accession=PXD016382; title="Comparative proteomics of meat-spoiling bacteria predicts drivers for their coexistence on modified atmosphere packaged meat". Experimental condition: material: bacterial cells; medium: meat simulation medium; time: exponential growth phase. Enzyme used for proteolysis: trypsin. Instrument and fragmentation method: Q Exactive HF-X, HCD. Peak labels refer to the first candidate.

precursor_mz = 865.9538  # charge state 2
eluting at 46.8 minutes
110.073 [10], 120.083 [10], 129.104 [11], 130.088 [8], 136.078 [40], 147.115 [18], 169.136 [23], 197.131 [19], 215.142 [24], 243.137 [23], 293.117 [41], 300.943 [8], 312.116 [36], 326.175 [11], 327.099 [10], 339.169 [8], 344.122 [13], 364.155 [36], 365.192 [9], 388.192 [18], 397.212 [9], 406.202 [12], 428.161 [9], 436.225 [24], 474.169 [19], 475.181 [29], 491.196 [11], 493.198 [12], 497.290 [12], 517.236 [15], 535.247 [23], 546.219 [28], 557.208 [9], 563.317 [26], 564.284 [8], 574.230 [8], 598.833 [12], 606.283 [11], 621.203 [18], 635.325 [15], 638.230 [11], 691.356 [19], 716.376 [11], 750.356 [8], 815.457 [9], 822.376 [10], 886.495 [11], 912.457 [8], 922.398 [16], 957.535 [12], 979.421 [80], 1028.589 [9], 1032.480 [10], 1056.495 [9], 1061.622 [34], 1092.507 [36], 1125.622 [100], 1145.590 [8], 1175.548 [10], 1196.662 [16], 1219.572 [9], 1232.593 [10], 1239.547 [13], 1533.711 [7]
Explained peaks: 147.115 [y1], 716.376 [y6], 815.457 [y7], 886.495 [y8], 957.535 [y9], 1125.622 [y11], 563.317 [y11^2], 1196.662 [y12], 598.833 [y12^2], 243.137 [b2], 406.202 [b3], 535.247 [b4], 606.283 [b5], 129.104 [y1-H2O], 130.088 [y1-NH3], 1061.622 [y11-CH4SO], 388.192 [b3-H2O], 517.236 [b4-H2O], 215.142 [a2], 364.155 [internal-YEA], 110.073 [H immonium], 136.078 [Y immonium]
ID: EIYEAPAAAVLM[Oxidation]TAHK, 99%
Modified residues: oxidation on M12
Molecular formula: C77H123N19O24S
Theoretical neutral mass: 1729.8709 Da
Precursor mass error: +12.8 ppm
Share of listed intensity explained: 42%
Backbone bonds with an ion: 9 of 15
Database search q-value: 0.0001
Organism: Leuconostoc gasicomitatum
Neutral mass: 1729.893 Da